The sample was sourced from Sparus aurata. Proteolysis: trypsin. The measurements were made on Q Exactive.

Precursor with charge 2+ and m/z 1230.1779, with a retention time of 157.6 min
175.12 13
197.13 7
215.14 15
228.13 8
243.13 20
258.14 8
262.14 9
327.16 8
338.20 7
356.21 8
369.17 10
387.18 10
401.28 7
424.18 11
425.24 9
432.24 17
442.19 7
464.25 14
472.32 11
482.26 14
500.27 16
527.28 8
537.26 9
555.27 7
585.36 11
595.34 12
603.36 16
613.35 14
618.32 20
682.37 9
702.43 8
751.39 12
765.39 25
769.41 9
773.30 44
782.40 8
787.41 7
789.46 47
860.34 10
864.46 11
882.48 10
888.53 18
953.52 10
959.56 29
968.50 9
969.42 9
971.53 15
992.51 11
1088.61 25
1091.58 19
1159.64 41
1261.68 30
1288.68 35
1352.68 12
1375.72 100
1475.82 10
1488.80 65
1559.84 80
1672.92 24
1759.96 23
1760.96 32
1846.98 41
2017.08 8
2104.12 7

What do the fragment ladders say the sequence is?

Precursor (2+) at m/z 1230.1779: neutral mass 2458.341 Da.

Take water plus a proton (19.018) as the start and read the y series from the C-terminus:
y1 175.12: +156.10 = R
y3 401.28: +226.16 = a mass that would fit L/I + L/I
y4 472.32: +71.04 = A
y5 603.36: +131.04 = M
y6 702.43: +99.07 = V
y7 789.46: +87.03 = S
y8 888.53: +99.07 = V
y9 959.56: +71.03 = A
y10 1088.61: +129.05 = E
y11 1159.64: +71.03 = A
y12 1288.68: +129.04 = E
y13 1375.72: +87.04 = S
y14 1488.80: +113.08 = L/I
y15 1559.84: +71.04 = A
y16 1672.92: +113.08 = L/I
y17 1759.96: +87.04 = S
y18 1846.98: +87.02 = S
y20 2017.08: +170.10 = a gap consistent with A + V, or G + L/I
y21 2104.12: +87.04 = S
Final y -> MH+: 355.23 = a gap of unknown composition

b ions read from the N-terminal end; the starting point is a proton (1.007):
b2 243.13: +242.12 = a gap consistent with E + L/I, or K + N
b3 356.21: +113.08 = L/I
b5 500.27: +144.06 = a gap consistent with G + S
b6 613.35: +113.08 = L/I
b8 787.41: +174.06 = a mass that would fit S + S
b10 971.53: +184.12 = a gap consistent with A + L/I

b 500.27 plus y 2017.08 differs from the neutral mass plus two protons by 56.99 = G

The steps fix [242.12 Da]LSGLSSLALSEAEAVSVMA[226.16 Da]R, where a mass stands for residues that they leave open. L is written for L/I.

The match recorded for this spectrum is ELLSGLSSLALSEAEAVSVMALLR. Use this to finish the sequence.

242.12 = EL (calculated 242.127)
226.16 = LL (calculated 226.168)
Its calculated mass is 2458.335 Da, and the precursor gives 2458.341.

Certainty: 0.99
Peak assignments:
y(1): 175.12
y(3): 401.28
y(4): 472.32
y(5): 603.36
y(6): 702.43
y(7): 789.46
y(8): 888.53
y(9): 959.56
y(10): 1088.61
y(11): 1159.64
y(12): 1288.68
y(13): 1375.72
y(14): 1488.80
y(15): 1559.84
y(16): 1672.92
y(17): 1759.96
y(18): 1846.98
y(20): 2017.08
y(21): 2104.12
b(2): 243.13
b(3): 356.21
b(5): 500.27
b(6): 613.35
b(8): 787.41
b(10): 971.53
b(3)-H2O: 338.20
b(4)-H2O: 425.24
b(5)-H2O: 482.26
b(6)-H2O: 595.34
b(7)-H2O: 682.37
b(8)-H2O: 769.41
b(9)-H2O: 882.48
b(10)-H2O: 953.52
a(2): 215.14
a(6): 585.36
int. LSG: 258.14
int. EAVS: 387.18
y(17) iso1: 1760.96
Probably mixed in: EGSVSIVGAVSPPGGDFSDPVTSATLGIVQVFWGLDK [z=3] - y(2) 262.14, y(4) 432.24, y(5) 618.32, y(6) 765.39, y(7) 864.46, y(8) 992.51, y(9) 1091.58, y(11) 1261.68, y(13) 1475.82